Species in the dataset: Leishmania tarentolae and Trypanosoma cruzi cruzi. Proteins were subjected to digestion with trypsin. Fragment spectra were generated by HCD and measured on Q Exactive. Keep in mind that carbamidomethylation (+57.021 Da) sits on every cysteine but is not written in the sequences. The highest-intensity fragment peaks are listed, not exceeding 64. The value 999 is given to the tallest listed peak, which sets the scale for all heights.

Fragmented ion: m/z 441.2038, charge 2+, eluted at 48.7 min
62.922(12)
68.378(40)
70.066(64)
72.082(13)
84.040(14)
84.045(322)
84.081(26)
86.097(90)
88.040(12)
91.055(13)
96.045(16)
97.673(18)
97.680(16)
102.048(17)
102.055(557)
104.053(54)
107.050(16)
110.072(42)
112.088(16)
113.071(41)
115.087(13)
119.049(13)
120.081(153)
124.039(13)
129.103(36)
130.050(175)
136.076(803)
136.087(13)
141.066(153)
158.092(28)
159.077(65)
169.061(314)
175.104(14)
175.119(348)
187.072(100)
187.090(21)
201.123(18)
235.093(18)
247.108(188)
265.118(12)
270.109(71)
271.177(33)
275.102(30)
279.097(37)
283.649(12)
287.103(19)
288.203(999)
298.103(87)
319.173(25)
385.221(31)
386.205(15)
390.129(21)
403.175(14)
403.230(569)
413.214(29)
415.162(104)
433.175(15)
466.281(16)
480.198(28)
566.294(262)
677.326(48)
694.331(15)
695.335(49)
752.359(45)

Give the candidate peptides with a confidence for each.
EGEYDLR
Match confidence: 99%

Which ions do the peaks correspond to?
84.045: imm(E-H2O)
86.097: imm(L/I)
88.040: imm(D)
102.055: a1
112.088: imm(R-NH3)
136.076: imm(Y)
158.092: y1-NH3
159.077: a2
169.061: b2-H2O
175.119: y1
187.072: b2
271.177: y2-NH3
279.097: internal YD
283.649: y4^2
288.203: y2
298.103: b3-H2O
385.221: y3-H2O
386.205: y3-NH3
403.230: y3
566.294: y4
677.326: y5-H2O
695.335: y5
752.359: y6

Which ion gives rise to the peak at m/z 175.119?
m/z 175.119 = y1; the last residue (R), charge 1+.